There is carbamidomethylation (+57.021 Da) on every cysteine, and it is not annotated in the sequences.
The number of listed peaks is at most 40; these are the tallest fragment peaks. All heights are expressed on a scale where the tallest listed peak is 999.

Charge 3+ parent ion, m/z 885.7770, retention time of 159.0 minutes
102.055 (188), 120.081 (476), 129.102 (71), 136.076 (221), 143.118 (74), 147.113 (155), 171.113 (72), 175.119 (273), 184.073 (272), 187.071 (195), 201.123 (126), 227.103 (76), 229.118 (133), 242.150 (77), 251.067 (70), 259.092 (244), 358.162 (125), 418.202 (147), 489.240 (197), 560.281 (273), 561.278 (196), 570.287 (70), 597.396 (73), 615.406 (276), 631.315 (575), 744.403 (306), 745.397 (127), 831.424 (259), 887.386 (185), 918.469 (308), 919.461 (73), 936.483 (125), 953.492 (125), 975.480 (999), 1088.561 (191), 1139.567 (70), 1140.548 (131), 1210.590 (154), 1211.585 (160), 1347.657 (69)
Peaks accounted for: [(175.119, "y1"), (418.202, "y3"), (489.240, "y4"), (560.281, "y5"), (631.315, "y6"), (744.403, "y7"), (831.424, "y8"), (918.469, "y9"), (975.480, "y10"), (1088.561, "y11"), (242.150, "b2"), (953.492, "b9"), (1139.567, "b11"), (1210.590, "b12"), (936.483, "b9-NH3"), (143.118, "internal-GL-CO"), (171.113, "internal-GL"), (187.071, "internal-EG"), (201.123, "internal-SI"), (229.118, "internal-VE"), (259.092, "internal-EE"), (358.162, "internal-VEE"), (102.055, "imm(E)"), (1211.585, "b12+i")]
Putative IDs:
- QLEGLGQNLGEAVEELGSSIAAANER [99%]
PTMs: none
Elemental formula: C110H183N33O43
Bond coverage: 14 of 25
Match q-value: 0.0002
Protein's organism: Chlorella vulgaris
Order not shown by the fragments: Q1-L2, E3-L9, G10-E11, V13-E15, N24-E25

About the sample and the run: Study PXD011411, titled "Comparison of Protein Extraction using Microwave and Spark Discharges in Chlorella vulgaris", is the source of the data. The specimen is from Chlorella vulgaris. Recorded for this sample: material: whole cells; treatment: spark discharge; extract: pellet; time: directly processed. The protein sample was treated with trypsin for digestion. Precursors were fragmented using HCD; instrument: Q Exactive.